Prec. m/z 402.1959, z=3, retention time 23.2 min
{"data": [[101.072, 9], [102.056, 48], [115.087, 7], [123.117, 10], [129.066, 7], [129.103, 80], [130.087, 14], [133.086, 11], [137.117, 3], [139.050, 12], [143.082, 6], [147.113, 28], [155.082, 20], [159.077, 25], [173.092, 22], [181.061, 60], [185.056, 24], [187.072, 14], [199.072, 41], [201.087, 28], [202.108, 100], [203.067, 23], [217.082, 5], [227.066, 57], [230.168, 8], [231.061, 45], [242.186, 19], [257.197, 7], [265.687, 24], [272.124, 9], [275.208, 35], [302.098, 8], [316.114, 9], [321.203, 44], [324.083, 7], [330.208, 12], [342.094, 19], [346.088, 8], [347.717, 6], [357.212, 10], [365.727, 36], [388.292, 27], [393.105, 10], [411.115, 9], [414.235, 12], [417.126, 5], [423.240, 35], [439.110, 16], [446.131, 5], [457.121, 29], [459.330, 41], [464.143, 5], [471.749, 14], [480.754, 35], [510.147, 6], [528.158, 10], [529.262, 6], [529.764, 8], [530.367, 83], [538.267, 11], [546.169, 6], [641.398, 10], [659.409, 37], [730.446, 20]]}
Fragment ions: 147.11: y1 | 275.21: y2 | 388.29: y3 | 459.33: y4 | 230.17: y4(2+) | 530.37: y5 | 265.69: y5(2+) | 659.41: y6 | 330.21: y6(2+) | 730.45: y7 | 365.73: y7(2+) | 423.24: y8(2+) | 480.75: y9(2+) | 538.27: y10(2+) | 546.17: b5 | 129.10: y1-18 | 130.09: y1-17 | 257.20: y2-18 | 641.40: y6-18 | 321.20: y6-18(2+) | 357.21: y7-17(2+) | 414.24: y8-18(2+) | 471.75: y9-18(2+) | 529.26: y10-18(2+) | 227.07: b2-18 | 342.09: b3-18 | 457.12: b4-18 | 528.16: b5-18 | 102.06: a1 | 217.08: a2 | 115.09: int AA-28 | 143.08: int AA | 159.08: int DA-28 | 173.09: int AE-28 | 187.07: int DA | 201.09: int AE | 203.07: int DD-28 | 231.06: int DD | 242.19: int LK | 272.12: int AEA | 302.10: int DDA | 316.11: int DAE | 346.09: int DDD | 417.13: int DDDA | 529.76: y10-18(2+) M+1
Best match: EDDDAEAALKK (firm)
Formula: C49H81N13O22
Calculated monoisotopic mass: 1203.5619 Da
Precursor mass error: +3.3 ppm
Explained intensity: 74%
Source protein: THUMP domain-containing protein 1 (THUMPD1, Q9NXG2)
Residues: 91-101
Organism: Homo sapiens

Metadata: The sample material stems from Homo sapiens. The technique used to fragment the peptides was HCD.